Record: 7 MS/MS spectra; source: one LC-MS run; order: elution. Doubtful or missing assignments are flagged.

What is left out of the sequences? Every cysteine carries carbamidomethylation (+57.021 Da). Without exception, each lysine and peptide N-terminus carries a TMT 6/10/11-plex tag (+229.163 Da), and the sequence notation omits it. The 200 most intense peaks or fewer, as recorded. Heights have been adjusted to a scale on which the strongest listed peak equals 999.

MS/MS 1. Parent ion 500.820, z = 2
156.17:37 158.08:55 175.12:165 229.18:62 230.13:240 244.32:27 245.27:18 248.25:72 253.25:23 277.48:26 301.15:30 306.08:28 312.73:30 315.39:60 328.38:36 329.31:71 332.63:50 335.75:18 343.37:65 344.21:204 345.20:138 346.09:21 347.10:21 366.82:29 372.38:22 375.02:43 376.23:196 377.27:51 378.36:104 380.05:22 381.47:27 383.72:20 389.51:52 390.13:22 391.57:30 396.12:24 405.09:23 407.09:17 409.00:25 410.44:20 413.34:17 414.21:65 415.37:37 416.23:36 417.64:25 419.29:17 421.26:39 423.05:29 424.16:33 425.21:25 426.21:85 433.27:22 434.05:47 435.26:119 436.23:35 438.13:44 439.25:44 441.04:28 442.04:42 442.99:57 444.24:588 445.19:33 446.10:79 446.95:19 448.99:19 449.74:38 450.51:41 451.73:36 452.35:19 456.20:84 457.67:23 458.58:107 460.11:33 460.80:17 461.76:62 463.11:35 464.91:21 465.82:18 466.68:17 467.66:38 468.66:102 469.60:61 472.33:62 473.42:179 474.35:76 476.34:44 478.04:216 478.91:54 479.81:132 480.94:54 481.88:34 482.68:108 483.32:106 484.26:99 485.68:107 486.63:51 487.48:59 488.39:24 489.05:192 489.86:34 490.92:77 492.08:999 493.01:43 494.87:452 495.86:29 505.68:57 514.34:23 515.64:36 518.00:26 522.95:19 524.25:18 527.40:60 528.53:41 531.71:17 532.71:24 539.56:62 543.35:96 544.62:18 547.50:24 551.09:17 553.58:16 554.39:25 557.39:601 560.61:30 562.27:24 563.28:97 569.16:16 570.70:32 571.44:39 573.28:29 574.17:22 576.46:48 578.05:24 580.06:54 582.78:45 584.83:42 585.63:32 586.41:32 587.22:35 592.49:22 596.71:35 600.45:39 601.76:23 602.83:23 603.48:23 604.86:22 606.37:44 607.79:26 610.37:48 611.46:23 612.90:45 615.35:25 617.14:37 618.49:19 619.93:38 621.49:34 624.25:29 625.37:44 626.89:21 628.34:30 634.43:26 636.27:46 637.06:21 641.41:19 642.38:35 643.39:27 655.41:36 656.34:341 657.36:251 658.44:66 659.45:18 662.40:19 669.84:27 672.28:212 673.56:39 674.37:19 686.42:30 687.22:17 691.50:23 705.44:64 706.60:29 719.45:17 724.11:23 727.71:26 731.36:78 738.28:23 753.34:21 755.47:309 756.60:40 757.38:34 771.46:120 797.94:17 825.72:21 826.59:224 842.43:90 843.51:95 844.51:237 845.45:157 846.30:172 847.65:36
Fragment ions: 175.12: y1 +R, 345.20: y3 +VA, 557.39: y5 +VL, 672.28: y6 +D, 329.31: b1 +V, 444.24: b2 +D, 543.35: b3 +V, 656.34: b4 +L, 755.47: b5 +V, 826.59: b6 +A, 426.21: b2-H2O, 492.08: p-H2O(2+), 445.19: b2 M+1, 756.60: b5 M+1
Sequence: VDVLVAR
Confidence: 80%

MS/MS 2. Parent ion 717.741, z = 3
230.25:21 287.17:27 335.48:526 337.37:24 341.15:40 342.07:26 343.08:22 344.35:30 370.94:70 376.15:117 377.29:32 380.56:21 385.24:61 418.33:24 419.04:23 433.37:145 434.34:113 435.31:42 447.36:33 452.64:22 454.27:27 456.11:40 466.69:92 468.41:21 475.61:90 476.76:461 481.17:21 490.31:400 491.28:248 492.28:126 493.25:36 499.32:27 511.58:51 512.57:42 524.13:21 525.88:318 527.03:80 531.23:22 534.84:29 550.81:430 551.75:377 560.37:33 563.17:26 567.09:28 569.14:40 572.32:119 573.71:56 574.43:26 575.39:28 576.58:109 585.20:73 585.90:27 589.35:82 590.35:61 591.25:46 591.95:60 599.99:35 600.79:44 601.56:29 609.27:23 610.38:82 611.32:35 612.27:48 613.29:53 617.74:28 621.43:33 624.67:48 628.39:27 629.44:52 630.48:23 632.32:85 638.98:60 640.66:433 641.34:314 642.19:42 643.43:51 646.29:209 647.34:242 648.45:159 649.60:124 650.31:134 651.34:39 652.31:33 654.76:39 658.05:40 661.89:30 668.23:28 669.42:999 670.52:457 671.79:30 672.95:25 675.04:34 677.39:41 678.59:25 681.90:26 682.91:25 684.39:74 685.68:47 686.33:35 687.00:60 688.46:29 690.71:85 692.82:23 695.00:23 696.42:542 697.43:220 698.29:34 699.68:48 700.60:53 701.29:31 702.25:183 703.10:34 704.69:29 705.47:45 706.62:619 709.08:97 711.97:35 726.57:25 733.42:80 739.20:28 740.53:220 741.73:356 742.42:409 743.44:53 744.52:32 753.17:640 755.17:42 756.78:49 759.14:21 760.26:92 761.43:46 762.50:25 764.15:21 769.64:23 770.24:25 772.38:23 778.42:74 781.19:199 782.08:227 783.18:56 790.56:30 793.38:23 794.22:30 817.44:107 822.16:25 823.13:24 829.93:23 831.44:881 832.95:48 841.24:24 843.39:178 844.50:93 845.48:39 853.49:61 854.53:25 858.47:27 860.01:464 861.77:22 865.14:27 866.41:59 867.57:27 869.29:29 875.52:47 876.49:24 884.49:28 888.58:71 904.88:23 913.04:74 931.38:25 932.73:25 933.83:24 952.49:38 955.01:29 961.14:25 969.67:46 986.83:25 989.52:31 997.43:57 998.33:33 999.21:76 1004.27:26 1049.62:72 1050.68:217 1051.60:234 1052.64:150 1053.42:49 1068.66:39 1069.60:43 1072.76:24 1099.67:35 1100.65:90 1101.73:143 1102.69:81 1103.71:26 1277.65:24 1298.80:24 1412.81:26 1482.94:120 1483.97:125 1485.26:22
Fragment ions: 376.15: y1 +K, 572.32: y3 +PV, 669.42: y4 +P, 335.48: y4(2+), 740.53: y5 +A, 853.49: y6 +I, 843.39: b5, 650.31: b9(2+), 706.62: b10(2+) +I, 1482.94: b11 +A, 741.73: b11(2+), 696.42: b4-H2O, 525.88: b7-H2O(2+), 576.58: b8-H2O(2+), 377.29: y1 M+1, 670.52: y4 M+1, 697.43: b4-H2O M+1, 844.50: b5 M+1, 854.53: y6 M+1, 1483.97: b11 M+1
Sequence: QQLDEPQTEIAPPVK
Confidence: 95%

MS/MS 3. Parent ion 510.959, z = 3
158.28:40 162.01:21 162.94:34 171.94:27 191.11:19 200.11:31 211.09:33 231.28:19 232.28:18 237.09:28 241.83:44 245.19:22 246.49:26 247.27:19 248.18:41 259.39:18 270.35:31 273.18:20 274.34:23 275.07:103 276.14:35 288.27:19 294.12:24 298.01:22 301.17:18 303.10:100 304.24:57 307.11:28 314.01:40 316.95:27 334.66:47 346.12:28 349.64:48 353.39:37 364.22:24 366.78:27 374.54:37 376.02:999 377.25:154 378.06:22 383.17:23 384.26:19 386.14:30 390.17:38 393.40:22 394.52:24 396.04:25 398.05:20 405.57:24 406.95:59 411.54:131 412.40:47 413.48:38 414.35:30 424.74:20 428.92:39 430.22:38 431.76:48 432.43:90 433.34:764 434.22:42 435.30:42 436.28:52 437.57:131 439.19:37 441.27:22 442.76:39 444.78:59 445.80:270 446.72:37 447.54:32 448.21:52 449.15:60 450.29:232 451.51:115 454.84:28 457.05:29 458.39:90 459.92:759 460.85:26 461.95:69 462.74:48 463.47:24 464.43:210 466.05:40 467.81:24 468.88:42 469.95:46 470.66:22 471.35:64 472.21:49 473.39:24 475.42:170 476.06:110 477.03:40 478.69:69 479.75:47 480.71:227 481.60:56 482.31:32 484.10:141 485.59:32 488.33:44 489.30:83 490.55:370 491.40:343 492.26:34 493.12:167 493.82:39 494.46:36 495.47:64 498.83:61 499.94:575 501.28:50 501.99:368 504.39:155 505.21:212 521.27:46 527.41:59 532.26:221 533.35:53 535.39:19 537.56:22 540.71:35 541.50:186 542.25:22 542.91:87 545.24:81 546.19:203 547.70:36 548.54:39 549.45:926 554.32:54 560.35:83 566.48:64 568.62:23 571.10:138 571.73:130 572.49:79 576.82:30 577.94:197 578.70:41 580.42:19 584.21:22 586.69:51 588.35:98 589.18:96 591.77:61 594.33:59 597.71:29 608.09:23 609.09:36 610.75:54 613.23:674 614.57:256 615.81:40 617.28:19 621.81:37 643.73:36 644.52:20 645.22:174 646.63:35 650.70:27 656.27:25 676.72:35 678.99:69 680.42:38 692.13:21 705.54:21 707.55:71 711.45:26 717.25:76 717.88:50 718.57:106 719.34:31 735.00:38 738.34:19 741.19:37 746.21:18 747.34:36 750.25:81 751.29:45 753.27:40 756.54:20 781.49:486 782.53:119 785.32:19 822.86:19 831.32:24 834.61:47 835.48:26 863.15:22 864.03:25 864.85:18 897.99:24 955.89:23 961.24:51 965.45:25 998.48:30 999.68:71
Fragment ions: 303.10: y3 +AGR, 450.29: y4 +F, 613.23: y5 +Y, 750.25: y6 +H, 376.02: y6(2+), 432.43: y7(2+) +L, 480.71: y8(2+) +P, 458.39: b2 +DI, 781.49: b5 +LPL, 459.92: b6(2+) +H, 541.50: b7(2+) +Y, 532.26: b7-H2O(2+), 505.21: p-H2O(3+), 751.29: y6 M+1, 782.53: b5 M+1
Sequence: DILPLHYFAGR
Confidence: 90%

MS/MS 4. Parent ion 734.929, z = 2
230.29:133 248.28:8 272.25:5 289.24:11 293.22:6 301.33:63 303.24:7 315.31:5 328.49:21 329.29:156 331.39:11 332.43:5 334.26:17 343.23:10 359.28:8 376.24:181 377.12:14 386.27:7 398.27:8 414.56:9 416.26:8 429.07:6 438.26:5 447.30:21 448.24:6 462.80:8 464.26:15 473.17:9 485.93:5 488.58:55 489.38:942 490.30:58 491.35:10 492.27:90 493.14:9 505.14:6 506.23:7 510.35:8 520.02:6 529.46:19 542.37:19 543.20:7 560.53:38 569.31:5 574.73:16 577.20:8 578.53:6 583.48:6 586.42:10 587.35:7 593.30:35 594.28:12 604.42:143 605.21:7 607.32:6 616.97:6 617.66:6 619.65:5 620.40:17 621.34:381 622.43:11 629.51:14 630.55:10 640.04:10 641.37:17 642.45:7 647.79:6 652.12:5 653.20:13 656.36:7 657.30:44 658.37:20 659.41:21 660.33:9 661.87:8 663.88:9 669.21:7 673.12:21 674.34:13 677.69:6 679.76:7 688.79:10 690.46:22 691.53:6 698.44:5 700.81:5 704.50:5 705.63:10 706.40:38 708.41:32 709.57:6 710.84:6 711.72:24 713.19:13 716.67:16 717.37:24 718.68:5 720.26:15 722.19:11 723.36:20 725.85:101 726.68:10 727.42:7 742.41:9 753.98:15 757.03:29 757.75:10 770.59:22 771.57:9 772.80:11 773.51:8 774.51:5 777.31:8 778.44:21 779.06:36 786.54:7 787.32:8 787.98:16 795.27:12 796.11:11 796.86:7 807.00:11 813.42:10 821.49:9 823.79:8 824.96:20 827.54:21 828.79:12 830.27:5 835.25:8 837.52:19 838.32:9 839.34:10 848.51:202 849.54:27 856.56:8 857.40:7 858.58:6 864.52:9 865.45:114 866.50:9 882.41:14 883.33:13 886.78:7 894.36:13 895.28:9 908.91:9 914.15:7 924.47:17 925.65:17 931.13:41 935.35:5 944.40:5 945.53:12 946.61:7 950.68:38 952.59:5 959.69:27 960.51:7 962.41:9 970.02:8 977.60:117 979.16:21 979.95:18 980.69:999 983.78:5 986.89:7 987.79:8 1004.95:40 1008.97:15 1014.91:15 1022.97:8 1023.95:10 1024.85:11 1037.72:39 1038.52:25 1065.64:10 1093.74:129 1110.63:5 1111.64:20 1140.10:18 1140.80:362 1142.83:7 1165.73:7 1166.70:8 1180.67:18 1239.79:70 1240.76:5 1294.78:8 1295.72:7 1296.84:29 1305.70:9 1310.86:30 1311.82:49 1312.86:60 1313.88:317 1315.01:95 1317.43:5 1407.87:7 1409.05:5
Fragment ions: 376.24: y1 +K, 489.38: y2 +I, 604.42: y3 +D, 848.51: y5 +LM, 977.60: y6 +E, 1140.80: y7 +Y, 329.29: b1 +V, 492.27: b2 +Y, 621.34: b3 +E, 865.45: b5 +LM, 980.69: b6 +D, 1093.74: b7 +I, 959.69: y6-H2O, 301.33: a1, 593.30: a3, 706.40: a4, 725.85: p-H2O(2+), 377.12: y1 M+1, 490.30: y2 M+1, 493.14: b2 M+1, 622.43: b3 M+1, 849.54: y5 M+1, 866.50: b5 M+1, 960.51: y6-H2O M+1
Sequence: VYELMDIK
Confidence: 85%

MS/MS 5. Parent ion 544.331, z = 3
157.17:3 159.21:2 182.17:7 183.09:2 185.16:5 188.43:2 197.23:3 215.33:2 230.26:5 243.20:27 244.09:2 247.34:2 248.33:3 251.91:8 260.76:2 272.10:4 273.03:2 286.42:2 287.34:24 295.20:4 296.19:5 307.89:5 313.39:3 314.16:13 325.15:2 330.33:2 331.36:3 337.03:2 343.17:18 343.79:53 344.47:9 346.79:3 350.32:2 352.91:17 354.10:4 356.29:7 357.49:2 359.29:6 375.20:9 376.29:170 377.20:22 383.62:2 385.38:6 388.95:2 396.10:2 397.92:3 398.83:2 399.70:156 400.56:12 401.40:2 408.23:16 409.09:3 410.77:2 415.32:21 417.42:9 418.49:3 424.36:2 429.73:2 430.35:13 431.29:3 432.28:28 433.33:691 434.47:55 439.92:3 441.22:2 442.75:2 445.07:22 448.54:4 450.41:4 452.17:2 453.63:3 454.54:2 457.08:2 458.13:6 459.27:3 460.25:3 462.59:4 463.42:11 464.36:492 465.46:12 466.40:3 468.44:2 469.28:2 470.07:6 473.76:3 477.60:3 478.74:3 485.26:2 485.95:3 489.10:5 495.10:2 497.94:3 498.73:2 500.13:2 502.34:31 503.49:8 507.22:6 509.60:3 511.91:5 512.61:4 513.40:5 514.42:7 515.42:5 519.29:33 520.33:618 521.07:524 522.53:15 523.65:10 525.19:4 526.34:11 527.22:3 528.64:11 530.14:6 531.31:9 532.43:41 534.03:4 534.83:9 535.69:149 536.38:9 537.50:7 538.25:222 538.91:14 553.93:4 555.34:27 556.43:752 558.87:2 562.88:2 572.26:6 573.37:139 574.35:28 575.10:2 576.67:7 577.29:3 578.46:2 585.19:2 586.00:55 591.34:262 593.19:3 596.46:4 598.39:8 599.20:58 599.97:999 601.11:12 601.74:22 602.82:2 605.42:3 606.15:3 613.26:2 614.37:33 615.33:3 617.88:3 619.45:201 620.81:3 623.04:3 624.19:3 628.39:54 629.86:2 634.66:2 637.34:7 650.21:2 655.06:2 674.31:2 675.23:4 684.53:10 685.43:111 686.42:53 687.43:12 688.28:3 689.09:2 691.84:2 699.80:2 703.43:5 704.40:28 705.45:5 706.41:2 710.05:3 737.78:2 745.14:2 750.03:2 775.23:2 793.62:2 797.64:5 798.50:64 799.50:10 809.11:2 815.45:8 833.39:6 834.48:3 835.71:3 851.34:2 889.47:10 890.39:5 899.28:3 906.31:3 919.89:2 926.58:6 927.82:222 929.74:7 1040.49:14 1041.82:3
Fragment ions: none
Sequence: not identified

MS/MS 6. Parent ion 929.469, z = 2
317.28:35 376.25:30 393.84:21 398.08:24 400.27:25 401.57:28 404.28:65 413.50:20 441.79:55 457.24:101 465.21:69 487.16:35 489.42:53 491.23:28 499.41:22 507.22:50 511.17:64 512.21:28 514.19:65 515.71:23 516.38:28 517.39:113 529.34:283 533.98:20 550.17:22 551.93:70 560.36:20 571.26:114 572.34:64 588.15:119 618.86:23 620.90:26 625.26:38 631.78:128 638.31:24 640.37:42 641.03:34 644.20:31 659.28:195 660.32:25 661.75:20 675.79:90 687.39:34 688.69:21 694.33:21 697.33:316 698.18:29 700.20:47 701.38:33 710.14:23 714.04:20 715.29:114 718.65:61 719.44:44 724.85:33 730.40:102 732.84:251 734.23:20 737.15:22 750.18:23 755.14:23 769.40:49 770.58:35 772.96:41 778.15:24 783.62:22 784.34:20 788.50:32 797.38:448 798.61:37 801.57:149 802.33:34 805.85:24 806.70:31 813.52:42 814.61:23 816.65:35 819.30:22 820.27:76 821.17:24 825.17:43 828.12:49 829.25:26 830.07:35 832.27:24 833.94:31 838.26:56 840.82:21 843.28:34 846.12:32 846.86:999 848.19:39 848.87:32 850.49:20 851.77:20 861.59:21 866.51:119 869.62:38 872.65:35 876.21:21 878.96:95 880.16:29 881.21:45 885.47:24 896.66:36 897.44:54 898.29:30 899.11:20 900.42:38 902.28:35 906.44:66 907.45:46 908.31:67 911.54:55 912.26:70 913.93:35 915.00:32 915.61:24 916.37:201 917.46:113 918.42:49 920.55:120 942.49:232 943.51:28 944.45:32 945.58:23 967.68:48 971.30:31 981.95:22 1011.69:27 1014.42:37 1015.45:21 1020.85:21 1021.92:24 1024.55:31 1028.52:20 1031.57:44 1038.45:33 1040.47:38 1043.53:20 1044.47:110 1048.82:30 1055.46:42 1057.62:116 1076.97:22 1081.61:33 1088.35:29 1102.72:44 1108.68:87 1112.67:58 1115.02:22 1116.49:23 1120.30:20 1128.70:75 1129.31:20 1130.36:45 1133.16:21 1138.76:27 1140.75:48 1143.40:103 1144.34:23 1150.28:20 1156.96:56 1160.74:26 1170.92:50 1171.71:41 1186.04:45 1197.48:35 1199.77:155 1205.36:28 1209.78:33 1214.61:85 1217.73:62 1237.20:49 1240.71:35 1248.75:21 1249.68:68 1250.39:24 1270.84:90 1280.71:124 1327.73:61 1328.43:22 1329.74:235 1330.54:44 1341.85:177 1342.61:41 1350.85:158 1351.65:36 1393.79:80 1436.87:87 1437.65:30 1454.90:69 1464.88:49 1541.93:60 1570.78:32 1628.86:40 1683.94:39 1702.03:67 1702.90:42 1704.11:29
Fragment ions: none
Sequence: not identified

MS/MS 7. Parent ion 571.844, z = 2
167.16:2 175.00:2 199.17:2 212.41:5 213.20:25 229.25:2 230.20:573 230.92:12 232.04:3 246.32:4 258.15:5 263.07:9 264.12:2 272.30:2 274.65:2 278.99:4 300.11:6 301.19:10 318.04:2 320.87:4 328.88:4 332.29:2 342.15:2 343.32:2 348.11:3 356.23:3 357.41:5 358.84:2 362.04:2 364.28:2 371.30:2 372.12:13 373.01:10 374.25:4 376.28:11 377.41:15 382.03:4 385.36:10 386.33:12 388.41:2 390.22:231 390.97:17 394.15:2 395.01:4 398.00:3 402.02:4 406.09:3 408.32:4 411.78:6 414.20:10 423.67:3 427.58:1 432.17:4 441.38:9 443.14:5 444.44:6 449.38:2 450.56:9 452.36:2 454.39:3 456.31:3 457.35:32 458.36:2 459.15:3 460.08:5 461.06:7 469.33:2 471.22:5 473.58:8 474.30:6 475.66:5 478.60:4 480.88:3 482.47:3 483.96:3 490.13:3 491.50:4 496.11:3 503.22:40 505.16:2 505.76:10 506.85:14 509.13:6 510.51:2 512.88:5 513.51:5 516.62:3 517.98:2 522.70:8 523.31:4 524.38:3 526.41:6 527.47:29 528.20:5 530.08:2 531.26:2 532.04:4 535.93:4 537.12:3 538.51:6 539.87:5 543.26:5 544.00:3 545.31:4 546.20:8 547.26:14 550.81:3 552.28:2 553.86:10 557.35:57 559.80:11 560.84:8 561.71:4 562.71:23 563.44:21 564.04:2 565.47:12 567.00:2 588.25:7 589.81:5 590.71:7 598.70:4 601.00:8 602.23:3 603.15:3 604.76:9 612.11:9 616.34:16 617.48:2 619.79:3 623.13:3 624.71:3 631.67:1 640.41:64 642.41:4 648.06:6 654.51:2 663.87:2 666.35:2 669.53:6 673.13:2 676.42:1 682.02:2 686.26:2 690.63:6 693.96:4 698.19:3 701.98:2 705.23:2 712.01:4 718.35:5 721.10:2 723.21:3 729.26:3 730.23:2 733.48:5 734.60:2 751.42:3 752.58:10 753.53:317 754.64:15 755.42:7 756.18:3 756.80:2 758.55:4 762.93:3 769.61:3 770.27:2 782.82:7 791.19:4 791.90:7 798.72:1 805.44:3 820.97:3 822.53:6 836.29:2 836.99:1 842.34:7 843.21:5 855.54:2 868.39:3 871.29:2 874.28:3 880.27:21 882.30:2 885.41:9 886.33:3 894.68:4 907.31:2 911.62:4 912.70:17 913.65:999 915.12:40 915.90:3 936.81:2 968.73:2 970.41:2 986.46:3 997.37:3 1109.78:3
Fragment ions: none
Sequence: no reliable match

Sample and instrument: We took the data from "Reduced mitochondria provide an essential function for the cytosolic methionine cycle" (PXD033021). The sample is from Paratrimastix pyriformis. Sample details: material: cells; tmt channels: differential centrifugation subcellular fractions (LOPIT). The peptides come from proteins digested with trypsin. Setup: Orbitrap Fusion, CID. Expect fragment mass errors of up to 0.5 m/z.